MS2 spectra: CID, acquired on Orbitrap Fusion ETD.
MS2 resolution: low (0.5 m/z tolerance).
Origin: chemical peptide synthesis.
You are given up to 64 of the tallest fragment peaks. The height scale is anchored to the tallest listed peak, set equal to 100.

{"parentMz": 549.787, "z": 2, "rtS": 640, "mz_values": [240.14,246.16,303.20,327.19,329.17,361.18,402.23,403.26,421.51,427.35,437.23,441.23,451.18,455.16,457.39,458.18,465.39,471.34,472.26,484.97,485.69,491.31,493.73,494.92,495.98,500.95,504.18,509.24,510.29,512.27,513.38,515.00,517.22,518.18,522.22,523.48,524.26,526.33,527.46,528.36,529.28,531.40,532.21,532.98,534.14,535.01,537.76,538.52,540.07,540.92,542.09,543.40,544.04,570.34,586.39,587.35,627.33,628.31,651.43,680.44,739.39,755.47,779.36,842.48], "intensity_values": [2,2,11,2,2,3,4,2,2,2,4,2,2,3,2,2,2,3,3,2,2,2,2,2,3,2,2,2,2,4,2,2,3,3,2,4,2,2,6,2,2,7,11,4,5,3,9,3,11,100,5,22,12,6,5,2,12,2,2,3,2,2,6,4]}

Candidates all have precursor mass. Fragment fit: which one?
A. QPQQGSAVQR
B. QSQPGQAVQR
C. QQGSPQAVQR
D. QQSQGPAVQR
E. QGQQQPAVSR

D, that is, QQSQGPAVQR.

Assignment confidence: 99%
Fragment annotation: 303.20 y2, 402.23 y3, 455.16 b4-NH3, 472.26 b4, 512.27 b5-NH3, 513.38 b5-NH3+i, 529.28 b5, 540.92 parent-H2O(2+), 570.34 y5, 627.33 y6, 628.31 y6+i, 779.36 b8-NH3, 842.48 y8